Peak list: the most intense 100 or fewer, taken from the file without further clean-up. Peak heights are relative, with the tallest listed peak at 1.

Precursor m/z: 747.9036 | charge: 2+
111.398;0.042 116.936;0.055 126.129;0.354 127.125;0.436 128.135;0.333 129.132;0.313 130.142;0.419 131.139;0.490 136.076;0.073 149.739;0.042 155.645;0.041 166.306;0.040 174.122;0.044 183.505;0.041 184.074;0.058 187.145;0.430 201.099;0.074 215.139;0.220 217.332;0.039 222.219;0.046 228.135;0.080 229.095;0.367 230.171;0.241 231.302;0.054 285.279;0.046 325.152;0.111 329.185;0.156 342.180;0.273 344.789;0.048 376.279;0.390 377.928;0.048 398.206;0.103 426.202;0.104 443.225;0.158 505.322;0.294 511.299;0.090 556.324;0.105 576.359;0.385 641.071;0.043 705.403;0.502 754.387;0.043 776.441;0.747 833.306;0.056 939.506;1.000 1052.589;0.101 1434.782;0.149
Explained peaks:
939.506	y6
776.441	y5
705.403	y4
131.139	reporter
127.125	reporter
187.145	a2
130.142	reporter
376.279	y1
576.359	y3
229.095	int. NN
126.129	reporter
128.135	reporter
129.132	reporter
505.322	y2
342.180	int. LNN
230.171	tag ion
215.139	b2
443.225	b4
329.185	b3
426.202	b4-NH3
1052.589	y7
228.135	int. LN
201.099	int. NN-CO
136.076	imm Y
Suggested sequence: TLNNLYAEAEK(+229.16) - confident
Formula: C63[13C]4H108N15[15N]O22
Precursor mass error: -0.1 ppm
Share of listed intensity explained: 86%
Bond coverage: 9 of 10
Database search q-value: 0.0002
Organism: Mus musculus
Measured neutral mass: 1493.793 Da
Stretches of unproven order: T1-L2

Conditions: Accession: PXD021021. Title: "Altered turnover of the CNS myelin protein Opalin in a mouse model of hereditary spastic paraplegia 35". The analysed material came from Mus musculus. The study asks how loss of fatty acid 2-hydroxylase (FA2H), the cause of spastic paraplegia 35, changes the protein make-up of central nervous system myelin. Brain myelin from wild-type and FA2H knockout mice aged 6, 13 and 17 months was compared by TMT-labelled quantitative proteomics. Conditions of this sample: material: brain myelin; mixed conditions: wild type and FA2H knockout at 6, 13 and 17 months. Digestion of the proteins employed trypsin. The data come from LTQ Orbitrap Velos. Charge deconvolution was applied to those fragments whose charge was readable.